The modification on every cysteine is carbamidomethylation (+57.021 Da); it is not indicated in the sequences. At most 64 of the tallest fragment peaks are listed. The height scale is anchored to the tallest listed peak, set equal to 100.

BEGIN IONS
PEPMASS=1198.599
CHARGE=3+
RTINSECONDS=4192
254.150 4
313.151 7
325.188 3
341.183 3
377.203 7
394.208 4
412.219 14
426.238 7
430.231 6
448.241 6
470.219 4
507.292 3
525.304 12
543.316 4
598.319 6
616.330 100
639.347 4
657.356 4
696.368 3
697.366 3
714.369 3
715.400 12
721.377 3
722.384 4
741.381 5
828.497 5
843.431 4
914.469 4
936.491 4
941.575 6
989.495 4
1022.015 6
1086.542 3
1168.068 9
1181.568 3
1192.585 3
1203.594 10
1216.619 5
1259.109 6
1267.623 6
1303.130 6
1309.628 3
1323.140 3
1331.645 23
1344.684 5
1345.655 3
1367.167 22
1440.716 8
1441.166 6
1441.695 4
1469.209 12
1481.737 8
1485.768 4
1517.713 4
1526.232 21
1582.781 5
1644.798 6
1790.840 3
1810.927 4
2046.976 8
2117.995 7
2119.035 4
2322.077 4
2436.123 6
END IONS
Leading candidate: VTAGTINGFAGAQAYEGDLLYHQCDILVPAATEK (confidence 0.90)
PTMs: only the fixed ones
Monoisotopic mass: 3592.7508 Da
Bonds covered: 22 of 33
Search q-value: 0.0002
From protein: glutamate dehydrogenase [NAD(P)(+)] (PSYICH_LOCUS13718, A0A9P0D849)
Position in protein: 350-383
Protein's organism: Psylliodes chrysocephalus
Assigned peaks: 616.33 y6, 1331.65 y24++, 1367.17 y25++, 1526.23 y28++, 412.22 b5-H2O, 1469.21 y27++, 715.40 y7, 525.30 b6-H2O, 1203.59 y21++, 1168.07 y20++, 1440.72 y26++, 1481.74 y13, 377.20 y3, 1022.02 y18++, 1267.62 y22++, 430.23 b5, 941.58 y9, 598.32 y6-H2O, 1644.80 y14, 1303.13 y23++, 1259.11 y22-NH3++, 448.24 y4, 1582.78 y29++, 1344.68 y12, 1216.62 y11, 828.50 y8, 741.38 y13++, 843.43 b9-H2O, 254.15 b3-H2O, 1517.71 y28-NH3++, 989.50 b11, 657.36 b7, 639.35 b7-H2O, 543.32 b6, 914.47 b10-H2O, 714.37 b8, 341.18 int. PAAT, 1086.54 y19++, 696.37 b8-H2O, 1192.59 parent-H2O+++, 1323.14 y24-NH3++

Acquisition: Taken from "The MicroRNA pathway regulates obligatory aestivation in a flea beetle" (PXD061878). The sample analysed here came from Psylliodes chrysocephalus. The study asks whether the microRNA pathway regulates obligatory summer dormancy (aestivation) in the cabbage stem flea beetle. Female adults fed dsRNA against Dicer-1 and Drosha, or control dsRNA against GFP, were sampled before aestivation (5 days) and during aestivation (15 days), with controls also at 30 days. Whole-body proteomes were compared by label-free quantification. The sample: material: whole body, adult females (pool of 4). Digestion enzyme: trypsin. Acquired on Q Exactive with HCD.